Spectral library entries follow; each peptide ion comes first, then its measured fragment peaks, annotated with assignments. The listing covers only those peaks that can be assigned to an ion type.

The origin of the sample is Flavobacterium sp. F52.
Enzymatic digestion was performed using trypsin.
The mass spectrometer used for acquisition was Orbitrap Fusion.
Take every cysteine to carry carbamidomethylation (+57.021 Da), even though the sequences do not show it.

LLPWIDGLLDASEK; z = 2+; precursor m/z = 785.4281
284.138	8	PW internal
363.187	1	y(3)
397.224	6	LPW internal
434.226	3	y(4)
510.303	2	b(4)
512.250	3	PWID internal
549.245	2	y(5)
623.388	3	b(5)
623.818	2	y(11)^2
662.333	3	y(6)
672.342	100	y(12)^2
728.885	3	y(13)^2
729.390	5	y(13)^2+i
832.440	7	y(8)
947.466	15	y(9)
1060.553	11	y(10)
1343.691	2	y(12)
1344.688	3	y(12)+i
Conf.: 99%

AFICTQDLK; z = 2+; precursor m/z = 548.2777
260.197	6	y(2)
439.223	7	y(7)^2
503.281	5	y(4)
505.170	16	CTQD internal
539.765	9	p-NH3^2
604.326	28	y(5)
746.346	6	y(6)-H2O
747.329	6	y(6)-NH3
764.358	100	y(6)
877.440	61	y(7)
Conf.: 99%

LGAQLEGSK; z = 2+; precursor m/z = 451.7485
291.168	9	y(3)
370.208	5	b(4)
402.197	7	y(4)-H2O
420.206	14	y(4)
515.276	2	y(5)-H2O
533.291	24	y(5)
643.336	5	y(6)-H2O
644.324	10	y(6)-NH3
652.328	12	b(7)-NH3
661.349	23	y(6)
732.386	33	y(7)
771.401	4	y(8)-H2O
772.388	5	y(8)-NH3
789.406	100	y(8)
Conf.: 90%
Could also be: IGAQLEGSK (prob. 5%)